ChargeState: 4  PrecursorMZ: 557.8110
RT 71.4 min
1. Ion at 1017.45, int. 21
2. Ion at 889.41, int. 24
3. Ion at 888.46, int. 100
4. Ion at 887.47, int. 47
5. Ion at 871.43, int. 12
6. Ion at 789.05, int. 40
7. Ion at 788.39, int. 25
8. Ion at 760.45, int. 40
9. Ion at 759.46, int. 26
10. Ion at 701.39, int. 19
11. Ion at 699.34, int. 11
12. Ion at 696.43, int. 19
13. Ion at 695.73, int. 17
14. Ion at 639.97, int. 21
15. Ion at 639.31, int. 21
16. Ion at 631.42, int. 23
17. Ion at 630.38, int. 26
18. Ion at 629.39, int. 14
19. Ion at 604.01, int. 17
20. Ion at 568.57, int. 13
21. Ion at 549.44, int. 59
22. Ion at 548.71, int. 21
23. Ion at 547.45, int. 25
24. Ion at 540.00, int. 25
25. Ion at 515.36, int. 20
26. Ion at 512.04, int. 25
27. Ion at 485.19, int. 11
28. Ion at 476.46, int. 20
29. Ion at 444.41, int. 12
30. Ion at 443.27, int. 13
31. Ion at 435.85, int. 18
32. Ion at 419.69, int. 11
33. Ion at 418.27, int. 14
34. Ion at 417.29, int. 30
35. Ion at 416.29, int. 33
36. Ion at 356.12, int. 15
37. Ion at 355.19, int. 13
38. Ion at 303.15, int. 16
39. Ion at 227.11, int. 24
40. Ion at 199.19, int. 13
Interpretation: [TMT6plex]-VNPLGGAIALGHPLGC[Nethylmaleimide]TGAR
Confidence: 0.90
Calculated mass: 2227.2098 Da
Precursor mass error: +2.3 ppm
Bond coverage: 7 of 19
Residues whose order the peaks leave open: V1-N2, P3-L4, G5-A7, G11-T17, G18-R20
Assignments: 547.45 y10²⁺, 788.39 y16²⁺, 639.31 y12²⁺, 604.01 y11²⁺, 695.73 y13²⁺, 303.15 y3, 443.27 b2, 568.57 b10²⁺

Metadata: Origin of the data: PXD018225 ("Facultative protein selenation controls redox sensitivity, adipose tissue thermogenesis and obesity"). Organism of origin: Mus musculus. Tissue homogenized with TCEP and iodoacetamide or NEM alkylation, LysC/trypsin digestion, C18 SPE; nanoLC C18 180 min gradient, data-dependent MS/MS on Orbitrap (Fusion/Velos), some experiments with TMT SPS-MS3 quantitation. Proteolysis was carried out with trypsin. MS/MS on LTQ Orbitrap Velos, fragmentation by CID. Low-resolution MS/MS; allow 0.5 m/z on fragment masses.